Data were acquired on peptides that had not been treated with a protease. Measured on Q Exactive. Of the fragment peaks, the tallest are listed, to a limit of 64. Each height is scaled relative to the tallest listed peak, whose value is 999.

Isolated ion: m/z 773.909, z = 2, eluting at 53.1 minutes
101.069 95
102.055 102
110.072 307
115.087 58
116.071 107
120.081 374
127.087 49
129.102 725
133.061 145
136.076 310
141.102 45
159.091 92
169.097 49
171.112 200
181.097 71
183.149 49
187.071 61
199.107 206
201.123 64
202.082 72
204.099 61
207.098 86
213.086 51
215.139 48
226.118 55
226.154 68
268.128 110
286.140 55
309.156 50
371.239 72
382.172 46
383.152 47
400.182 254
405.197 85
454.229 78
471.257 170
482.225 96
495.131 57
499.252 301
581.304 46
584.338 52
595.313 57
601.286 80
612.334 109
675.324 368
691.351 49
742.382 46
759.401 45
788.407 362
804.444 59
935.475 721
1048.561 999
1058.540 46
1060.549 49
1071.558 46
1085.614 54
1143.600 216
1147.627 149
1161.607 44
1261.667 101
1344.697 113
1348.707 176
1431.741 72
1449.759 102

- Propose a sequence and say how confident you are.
    PTSNVLFLGRVC[Carbamidomethyl]SP (0.99)

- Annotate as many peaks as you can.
  116.07 → y1
120.08 → immonium F
171.11 → a2
181.10 → b2-H2O
199.11 → b2
202.08 → int. SN
268.13 → b3-H2O
286.14 → b3
382.17 → b4-H2O
383.15 → b4-NH3
400.18 → b4
471.26 → a5
482.23 → b5-NH3
499.25 → b5
584.34 → a6
595.31 → b6-NH3
612.33 → b6
675.32 → y6
742.38 → b7-NH3
759.40 → b7
788.41 → y7
935.48 → y8
1048.56 → y9
1085.61 → b10
1147.63 → y10
1261.67 → y11
1344.70 → b12
1348.71 → y12
1431.74 → b13
1449.76 → y13

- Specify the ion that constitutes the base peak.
  The peak at m/z 1048.561 is the ion y9, which here means the last 9 residues (LFLGRVCSP), charge 1+.

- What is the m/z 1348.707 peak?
  The m/z 1348.707 peak is y12, meaning the last 12 residues (SNVLFLGRVCSP), charge 1+.

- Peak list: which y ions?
  y1, y6, y7, y8, y9, y10, y11, y12 and y13.

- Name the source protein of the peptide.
  Leukocyte elastase inhibitor A (Serpinb1a, Q9D154), residues 366 to 379.